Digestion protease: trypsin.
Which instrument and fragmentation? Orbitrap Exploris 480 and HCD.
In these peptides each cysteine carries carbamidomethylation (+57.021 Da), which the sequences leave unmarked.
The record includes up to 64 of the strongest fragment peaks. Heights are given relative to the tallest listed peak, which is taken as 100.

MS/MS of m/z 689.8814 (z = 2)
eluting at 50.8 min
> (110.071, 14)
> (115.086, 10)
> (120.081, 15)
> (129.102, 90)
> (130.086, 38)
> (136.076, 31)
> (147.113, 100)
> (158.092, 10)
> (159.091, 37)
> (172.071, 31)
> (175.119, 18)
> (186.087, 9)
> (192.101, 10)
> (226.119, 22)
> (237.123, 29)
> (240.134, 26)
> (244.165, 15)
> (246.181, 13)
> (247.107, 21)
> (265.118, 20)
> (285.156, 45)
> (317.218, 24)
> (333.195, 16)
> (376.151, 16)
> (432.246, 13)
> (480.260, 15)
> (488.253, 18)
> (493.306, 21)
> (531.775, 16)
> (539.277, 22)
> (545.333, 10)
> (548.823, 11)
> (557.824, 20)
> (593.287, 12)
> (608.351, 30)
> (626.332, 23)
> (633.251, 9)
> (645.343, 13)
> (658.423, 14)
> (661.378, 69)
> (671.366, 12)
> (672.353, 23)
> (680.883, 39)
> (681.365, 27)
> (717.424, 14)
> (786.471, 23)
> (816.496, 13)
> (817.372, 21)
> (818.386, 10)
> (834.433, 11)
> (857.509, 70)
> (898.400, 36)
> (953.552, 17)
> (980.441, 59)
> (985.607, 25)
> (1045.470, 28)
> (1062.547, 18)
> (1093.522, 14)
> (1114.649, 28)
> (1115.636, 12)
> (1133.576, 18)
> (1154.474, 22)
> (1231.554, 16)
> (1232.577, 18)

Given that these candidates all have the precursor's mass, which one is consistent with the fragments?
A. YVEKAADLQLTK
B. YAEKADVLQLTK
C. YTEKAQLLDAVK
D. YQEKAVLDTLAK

C, peptide YTEKAQLLDAVK.

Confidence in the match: 99%
Peak assignments:
y1-H2O	129.102
y1-NH3	130.086
Imm-Y	136.076
y1	147.113
a2	237.123
y2	246.181
b2-H2O	247.107
b2	265.118
y3	317.218
b3-H2O	376.151
y4	432.246
y9++	493.306
b9++	531.775
y5	545.333
y10-H2O++	548.823
y10++	557.824
b5	593.287
y11++	608.351
y6	658.423
p-H2O++	680.883
p-NH3++	681.365
y7	786.471
b7	834.433
y8	857.509
y9	985.607
b9	1062.547
y10	1114.649
b10	1133.576